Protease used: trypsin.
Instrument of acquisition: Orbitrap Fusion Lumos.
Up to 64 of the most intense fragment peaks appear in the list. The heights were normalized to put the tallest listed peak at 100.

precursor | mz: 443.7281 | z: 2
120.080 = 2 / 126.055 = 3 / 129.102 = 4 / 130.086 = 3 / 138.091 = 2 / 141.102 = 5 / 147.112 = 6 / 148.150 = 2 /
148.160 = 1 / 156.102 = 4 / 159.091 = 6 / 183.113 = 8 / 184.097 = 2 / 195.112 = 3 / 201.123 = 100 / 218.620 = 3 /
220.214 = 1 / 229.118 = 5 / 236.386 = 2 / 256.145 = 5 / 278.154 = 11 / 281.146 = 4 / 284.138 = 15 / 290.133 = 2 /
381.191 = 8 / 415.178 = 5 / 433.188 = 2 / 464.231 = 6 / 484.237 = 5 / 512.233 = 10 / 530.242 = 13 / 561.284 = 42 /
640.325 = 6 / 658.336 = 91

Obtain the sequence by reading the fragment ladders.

The precursor has m/z 443.7281 and charge 2+, which gives a neutral mass of 885.442 Da.

y series, C-terminal residue first, counted from water plus a proton (19.018):
y1 147.112: +128.094 = K
y2 278.154: +131.042 = M
y3 464.231: +186.077 = W
y4 561.284: +97.053 = P
y5 658.336: +97.052 = P
Delta (MH+ - last y): 228.11 = perhaps D + L/I, or E + V, or M + P (order unknown)

The steps fix [228.11 Da]PPWMK, where a mass stands for residues that they leave open.

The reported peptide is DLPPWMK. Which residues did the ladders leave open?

The gap of 228.11 is DL, calculated 228.111.
The peptide's calculated mass is 885.442 Da.

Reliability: 0.99
Matched peaks: 201.123 a2; 658.336 y5; 561.284 y4; 284.138 int(PW); 278.154 y2; 512.233 int(PPWM); 381.191 int(PPW); 159.091 Imm-W; 147.112 y1; 464.231 y3; 229.118 b2; 415.178 int(PWM); 256.145 int(PW-CO); 129.102 y1-H2O; 281.146 y4++; 130.086 y1-NH3; 195.112 int(PP)